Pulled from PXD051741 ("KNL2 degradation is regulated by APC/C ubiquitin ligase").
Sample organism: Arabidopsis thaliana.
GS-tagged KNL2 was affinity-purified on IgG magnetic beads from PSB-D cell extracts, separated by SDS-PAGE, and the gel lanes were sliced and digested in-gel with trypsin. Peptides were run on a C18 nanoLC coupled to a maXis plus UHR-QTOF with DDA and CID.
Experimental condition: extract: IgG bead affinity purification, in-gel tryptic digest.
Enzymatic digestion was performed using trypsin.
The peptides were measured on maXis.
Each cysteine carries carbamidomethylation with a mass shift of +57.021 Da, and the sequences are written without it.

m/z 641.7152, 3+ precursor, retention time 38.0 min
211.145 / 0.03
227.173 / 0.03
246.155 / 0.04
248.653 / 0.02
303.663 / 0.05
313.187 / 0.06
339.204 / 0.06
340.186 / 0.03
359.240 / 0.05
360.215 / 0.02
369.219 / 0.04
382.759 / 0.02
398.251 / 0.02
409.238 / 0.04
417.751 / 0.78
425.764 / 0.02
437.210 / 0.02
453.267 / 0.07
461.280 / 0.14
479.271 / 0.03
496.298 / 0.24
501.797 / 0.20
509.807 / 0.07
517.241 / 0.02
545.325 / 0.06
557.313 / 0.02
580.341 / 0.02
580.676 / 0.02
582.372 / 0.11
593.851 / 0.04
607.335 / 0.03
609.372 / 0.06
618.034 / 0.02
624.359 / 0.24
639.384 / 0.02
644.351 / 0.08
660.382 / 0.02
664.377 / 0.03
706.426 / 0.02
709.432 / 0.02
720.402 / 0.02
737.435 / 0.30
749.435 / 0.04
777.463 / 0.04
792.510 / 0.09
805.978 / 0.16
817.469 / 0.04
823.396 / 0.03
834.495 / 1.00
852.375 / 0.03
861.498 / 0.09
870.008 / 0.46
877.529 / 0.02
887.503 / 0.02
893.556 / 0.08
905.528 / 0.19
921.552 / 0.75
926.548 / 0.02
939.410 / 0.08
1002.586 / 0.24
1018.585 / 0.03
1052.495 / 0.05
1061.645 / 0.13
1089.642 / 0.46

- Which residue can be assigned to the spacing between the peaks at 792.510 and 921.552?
  Taking the difference yields 129.042, in agreement with glutamate (E), residue mass 129.043.

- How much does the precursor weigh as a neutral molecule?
  Take the m/z, subtract 1.00728, multiply what remains by 3, and you get 1922.124 Da.

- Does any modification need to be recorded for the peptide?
  No, there is none to report.

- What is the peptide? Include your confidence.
  1. AIQLRPLEPAPIQHLAR (very high)

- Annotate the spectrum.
  834.495 → y7
417.751 → y7²⁺
921.552 → b8
870.008 → y15²⁺
1089.642 → b10
737.435 → y6
1002.586 → y9
624.359 → y5
496.298 → y4
501.797 → y9²⁺
905.528 → y8
805.978 → y14²⁺
461.280 → b8²⁺
1061.645 → a10
582.372 → b5
792.510 → b7
861.498 → y15-NH3²⁺
644.351 → int PAPIQH
893.556 → a8
509.807 → b9²⁺
453.267 → y8²⁺
313.187 → b3
339.204 → int PIQ
545.325 → b10²⁺
359.240 → y3
817.469 → y7-NH3
749.435 → y13²⁺
593.851 → b11²⁺
246.155 → y2
607.335 → y5-NH3
340.186 → int PLE
479.271 → y4-NH3
211.145 → int PL
580.676 → y15³⁺ iso1
248.653 → y4²⁺
926.548 → y16²⁺
660.382 → int PIQHLA
557.313 → y10-H2O²⁺
398.251 → int QLR
618.034 → y16³⁺
580.341 → y15³⁺